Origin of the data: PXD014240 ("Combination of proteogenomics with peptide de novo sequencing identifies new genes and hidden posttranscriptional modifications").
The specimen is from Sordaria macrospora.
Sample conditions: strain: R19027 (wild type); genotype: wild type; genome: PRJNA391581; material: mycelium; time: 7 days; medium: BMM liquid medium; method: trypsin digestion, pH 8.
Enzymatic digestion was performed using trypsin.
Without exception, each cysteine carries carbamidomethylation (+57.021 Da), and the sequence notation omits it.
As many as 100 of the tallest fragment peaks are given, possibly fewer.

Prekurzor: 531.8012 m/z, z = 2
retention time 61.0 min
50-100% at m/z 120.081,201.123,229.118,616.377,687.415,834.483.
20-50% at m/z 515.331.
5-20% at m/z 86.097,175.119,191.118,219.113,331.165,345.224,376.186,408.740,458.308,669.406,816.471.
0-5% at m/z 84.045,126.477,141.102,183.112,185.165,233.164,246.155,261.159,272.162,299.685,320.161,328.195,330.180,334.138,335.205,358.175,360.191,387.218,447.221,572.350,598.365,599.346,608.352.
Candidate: DLFATGIVAR
Confidence: 99%
PTMs: none
Elemental formula: C48H79N13O14
Calculated monoisotopic mass: 1061.5869 Da
Matched intensity: 96%
Backbone bonds with an ion: 8 of 9
Protein's organism: Sordaria macrospora
Fragment ions:
mz,ion
175.119,y1
246.155,y2
345.224,y3
458.308,y4
515.331,y5
616.377,y6
687.415,y7
834.483,y8
229.118,b2
376.186,b3
447.221,b4
328.195,y3-NH3
598.365,y6-H2O
599.346,y6-NH3
299.685,y6-H2O(2+)
669.406,y7-H2O
335.205,y7-H2O(2+)
816.471,y8-H2O
408.740,y8-H2O(2+)
358.175,b3-H2O
201.123,a2
191.118,int. FA-CO
219.113,int. FA
233.164,int. LF-CO
261.159,int. LF
272.162,int. TGI
320.161,int. FAT
86.097,L/I immonium
120.081,F immonium